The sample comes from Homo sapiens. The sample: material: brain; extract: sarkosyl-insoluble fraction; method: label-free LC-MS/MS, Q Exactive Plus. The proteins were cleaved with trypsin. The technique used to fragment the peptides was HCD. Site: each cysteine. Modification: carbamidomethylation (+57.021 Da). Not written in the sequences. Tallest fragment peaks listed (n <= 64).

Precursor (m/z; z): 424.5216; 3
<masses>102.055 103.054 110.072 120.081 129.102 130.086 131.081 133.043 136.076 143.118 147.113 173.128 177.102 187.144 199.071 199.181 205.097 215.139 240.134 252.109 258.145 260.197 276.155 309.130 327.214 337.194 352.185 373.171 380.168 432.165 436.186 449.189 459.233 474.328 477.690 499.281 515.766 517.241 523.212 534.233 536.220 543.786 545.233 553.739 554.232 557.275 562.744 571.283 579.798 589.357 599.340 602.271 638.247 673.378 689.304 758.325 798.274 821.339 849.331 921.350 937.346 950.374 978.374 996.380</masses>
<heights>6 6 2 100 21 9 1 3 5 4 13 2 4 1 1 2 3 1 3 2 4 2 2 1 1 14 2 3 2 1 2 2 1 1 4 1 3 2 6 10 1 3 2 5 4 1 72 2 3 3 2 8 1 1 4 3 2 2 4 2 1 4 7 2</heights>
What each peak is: 147.113 y1+ +K, 276.155 y2+ +E, 436.186 y3+ +C, 523.212 y4+ +S, 638.247 y5+ +D, 798.274 y6+ +C, 477.690 y7++ +R, 534.233 y8++ +I, 562.744 y9++ +G, 205.097 b2+ +FG, 129.102 y1-H2O+, 130.086 y1-NH3+, 258.145 y2-H2O+, 937.346 y7-NH3+, 553.739 y9-H2O++, 177.102 a2+, 327.214 internal-GIR, 432.165 internal-RCD, 102.055 E immonium, 120.081 F immonium, 133.043 C(cam) immonium
Likeliest peptide: FGIRCDSCEK [99%]
Chemical formula: C51H82N16O18S2 | Precursor mass error: -0.4 ppm | Share of listed intensity explained: 69% | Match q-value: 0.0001 | Protein match: Actin-binding LIM protein 2 (ABLIM2, Q6H8Q1) | Species: Homo sapiens | Neutral mass: 1270.543 Da | Order taken from the database: none